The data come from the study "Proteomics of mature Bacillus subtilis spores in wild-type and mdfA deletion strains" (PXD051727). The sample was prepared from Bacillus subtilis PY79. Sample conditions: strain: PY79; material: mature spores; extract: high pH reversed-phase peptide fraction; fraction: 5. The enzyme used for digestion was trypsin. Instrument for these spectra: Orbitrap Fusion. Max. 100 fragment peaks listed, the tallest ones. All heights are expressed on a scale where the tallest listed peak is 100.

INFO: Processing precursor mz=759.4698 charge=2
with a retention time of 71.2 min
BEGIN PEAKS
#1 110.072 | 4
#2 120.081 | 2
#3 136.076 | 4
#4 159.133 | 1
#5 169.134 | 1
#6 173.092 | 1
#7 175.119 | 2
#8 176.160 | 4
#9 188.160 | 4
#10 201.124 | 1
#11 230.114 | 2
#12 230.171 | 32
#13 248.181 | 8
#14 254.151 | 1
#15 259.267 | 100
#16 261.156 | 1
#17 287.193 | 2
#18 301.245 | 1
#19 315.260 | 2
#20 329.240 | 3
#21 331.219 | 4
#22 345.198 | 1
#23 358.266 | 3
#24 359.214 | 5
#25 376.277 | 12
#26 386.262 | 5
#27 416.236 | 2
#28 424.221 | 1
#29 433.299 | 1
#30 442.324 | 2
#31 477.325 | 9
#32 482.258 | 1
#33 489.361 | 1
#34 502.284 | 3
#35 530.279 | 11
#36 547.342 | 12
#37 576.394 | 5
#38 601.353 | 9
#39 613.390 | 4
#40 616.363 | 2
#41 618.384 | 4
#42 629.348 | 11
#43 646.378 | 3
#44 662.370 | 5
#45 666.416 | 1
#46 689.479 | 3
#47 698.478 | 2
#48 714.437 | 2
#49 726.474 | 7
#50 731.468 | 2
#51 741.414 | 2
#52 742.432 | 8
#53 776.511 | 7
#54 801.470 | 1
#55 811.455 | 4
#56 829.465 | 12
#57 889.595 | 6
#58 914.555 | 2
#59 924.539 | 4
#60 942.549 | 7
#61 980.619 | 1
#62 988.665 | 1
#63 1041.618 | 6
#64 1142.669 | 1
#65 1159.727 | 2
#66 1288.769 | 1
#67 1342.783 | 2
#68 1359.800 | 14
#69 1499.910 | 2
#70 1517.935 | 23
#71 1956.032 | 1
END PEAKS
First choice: (+229.16)-EGNVLSLVTK(+229.16)
How sure: firm
Runners-up: none in contention
Modifications: a TMT 6/10/11-plex tag on the N-terminus and a TMT 6/10/11-plex tag on K10
Mass error: +1.3 ppm
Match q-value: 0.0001
Protein: Probable ATP-dependent RNA helicase YfmL (yfmL, O34750)
Order not shown by the fragments: none
Peak identities: 230.171 whole tag; 331.219 a1; 358.266 y1-H2O; 359.214 b1; 376.277 y1; 416.236 b2; 477.325 y2; 502.284 a3; 530.279 b3; 576.394 y3; 601.353 a4; 629.348 b4; 689.479 y4; 714.437 a5; 742.432 b5; 776.511 y5; 801.470 a6; 811.455 b6-H2O; 829.465 b6; 889.595 y6; 914.555 a7; 924.539 b7-H2O; 942.549 b7; 988.665 y7; 1041.618 b8; 1142.669 b9; 1159.727 y9; 1517.935 p